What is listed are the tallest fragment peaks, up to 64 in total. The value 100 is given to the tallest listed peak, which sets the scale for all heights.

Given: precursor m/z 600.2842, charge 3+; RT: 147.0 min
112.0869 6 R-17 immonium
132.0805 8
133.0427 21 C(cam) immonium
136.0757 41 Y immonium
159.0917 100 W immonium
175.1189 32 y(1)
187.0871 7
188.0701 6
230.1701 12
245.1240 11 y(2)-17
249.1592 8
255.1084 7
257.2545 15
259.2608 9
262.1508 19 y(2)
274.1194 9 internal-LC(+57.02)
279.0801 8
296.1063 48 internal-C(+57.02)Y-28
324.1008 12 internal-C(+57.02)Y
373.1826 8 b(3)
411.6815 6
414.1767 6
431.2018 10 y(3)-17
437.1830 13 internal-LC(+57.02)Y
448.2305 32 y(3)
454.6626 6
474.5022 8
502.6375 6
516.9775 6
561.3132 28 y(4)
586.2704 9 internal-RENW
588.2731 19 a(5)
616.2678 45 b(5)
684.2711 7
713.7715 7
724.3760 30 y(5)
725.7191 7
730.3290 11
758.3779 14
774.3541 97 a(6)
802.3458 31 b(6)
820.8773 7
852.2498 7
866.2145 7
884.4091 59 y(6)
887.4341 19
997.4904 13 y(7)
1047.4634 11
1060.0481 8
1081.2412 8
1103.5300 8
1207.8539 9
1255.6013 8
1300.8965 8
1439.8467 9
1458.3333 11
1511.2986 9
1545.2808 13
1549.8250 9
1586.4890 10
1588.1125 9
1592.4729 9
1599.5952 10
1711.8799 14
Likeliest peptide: TDRENWLC(+57.02)YIWSR (0.99)
Mods: carbamidomethylation on C8
Calculated monoisotopic mass: 1797.8257 Da
Explained intensity: 65%
Bond coverage: 9 of 12
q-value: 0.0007
Source protein: Metalloendopeptidase (MGAL_10B038792, A0A8B6CNH6)
Position in protein: 353-365
Organism: Mytilus galloprovincialis

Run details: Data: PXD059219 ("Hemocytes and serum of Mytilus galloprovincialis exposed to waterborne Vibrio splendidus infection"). Biological source: Mytilus galloprovincialis. Hemolymph pools centrifuged into hemocytes and serum; urea/thiourea/CHAPS lysis, acetone precipitation, TCEP/IAA, trypsin digestion; TMT-10plex labelling (5 control, 5 infected), high-pH reversed-phase fractionation into 8 fractions; nanoLC-MS/MS on LTQ-Orbitrap Elite. Experimental condition: run type: fraction series; material: hemocytes; tmt mix: 5 control and 5 Vibrio splendidus infected pools; fraction: high pH fraction 5. The protein sample was treated with trypsin for digestion. Instrument: LTQ Orbitrap Elite.